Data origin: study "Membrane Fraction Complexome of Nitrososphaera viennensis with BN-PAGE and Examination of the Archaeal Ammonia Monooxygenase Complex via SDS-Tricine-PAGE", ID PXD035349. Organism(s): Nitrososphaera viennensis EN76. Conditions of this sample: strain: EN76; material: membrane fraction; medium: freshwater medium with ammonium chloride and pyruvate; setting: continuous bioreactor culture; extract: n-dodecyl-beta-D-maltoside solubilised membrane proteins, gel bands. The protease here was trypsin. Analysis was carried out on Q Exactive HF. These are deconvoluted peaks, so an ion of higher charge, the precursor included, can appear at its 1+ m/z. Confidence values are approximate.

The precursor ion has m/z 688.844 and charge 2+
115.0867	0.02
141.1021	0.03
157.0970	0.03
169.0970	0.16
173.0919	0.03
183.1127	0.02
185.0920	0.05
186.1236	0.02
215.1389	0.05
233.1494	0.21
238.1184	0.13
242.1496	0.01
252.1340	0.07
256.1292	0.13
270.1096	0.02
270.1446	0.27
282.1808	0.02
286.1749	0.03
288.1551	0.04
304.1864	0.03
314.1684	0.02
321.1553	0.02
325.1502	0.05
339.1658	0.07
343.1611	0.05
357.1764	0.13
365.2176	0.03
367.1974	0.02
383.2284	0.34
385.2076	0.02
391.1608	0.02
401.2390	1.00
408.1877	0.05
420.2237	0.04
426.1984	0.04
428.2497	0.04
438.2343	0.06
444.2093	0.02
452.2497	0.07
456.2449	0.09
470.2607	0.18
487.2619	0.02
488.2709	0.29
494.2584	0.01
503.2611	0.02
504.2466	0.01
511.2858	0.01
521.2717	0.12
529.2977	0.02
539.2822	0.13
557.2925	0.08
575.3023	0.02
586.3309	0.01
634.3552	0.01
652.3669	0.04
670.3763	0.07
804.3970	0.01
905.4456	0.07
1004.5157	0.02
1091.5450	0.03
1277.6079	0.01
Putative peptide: VGESVTW[Dioxidation]VNPTR
Estimated confidence: possible, 40%
Matched peaks: y7 = 905.4456, b2 = 157.0970, y9 = 1091.5450, y4 = 487.2619, y8 = 1004.5157, y6 = 804.3970, y5 = 586.3309, y11 = 1277.6079